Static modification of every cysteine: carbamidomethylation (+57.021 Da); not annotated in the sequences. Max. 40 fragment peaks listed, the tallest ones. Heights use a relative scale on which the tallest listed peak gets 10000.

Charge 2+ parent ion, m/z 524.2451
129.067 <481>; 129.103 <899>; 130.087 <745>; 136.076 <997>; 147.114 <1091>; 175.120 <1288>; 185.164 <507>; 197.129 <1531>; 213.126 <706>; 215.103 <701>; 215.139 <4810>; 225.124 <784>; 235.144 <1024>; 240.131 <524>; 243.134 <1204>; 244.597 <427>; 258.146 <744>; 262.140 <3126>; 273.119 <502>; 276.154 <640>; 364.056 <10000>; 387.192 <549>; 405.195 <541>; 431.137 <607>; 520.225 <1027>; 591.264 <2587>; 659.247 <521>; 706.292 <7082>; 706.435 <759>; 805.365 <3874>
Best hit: ELVDADEEK
Confidence: 0.99
Alternative assignments: none
Elemental formula: C43H70N10O20 | Precursor error: -1.1 ppm | Matched intensity: 54% | Backbone bonds with an ion: 7 of 8 | Protein's organism: Aspergillus oryzae
Peak labels:
129.067 <481> (?); 129.103 <899> (y1-H2O); 130.087 <745> (y1-NH3); 136.076 <997> (?); 147.114 <1091> (y1); 175.120 <1288> (?); 185.164 <507> (?); 197.129 <1531> (?); 213.126 <706> (?); 215.103 <701> (int. VD); 215.139 <4810> (a2); 225.124 <784> (b2-H2O); 235.144 <1024> (?); 240.131 <524> (?); 243.134 <1204> (b2); 244.597 <427> (?); 258.146 <744> (y2-H2O); 262.140 <3126> (?); 273.119 <502> (?); 276.154 <640> (y2); 364.056 <10000> (?); 387.192 <549> (y3-H2O); 405.195 <541> (y3); 431.137 <607> (?); 520.225 <1027> (y4); 591.264 <2587> (y5); 659.247 <521> (?); 706.292 <7082> (y6); 706.435 <759> (?); 805.365 <3874> (y7)

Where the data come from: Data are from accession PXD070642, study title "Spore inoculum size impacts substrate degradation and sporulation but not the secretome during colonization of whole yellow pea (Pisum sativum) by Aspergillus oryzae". Organisms in this study: Lathyrus oleraceus and Aspergillus oryzae RIB40. Sample details: material: aqueous extract of colonized pea; time: 7 days; medium: whole yellow pea (solid-state fermentation). Peptides were produced with trypsin as the protease. The mass spectrometer used for acquisition was Orbitrap Exploris 480.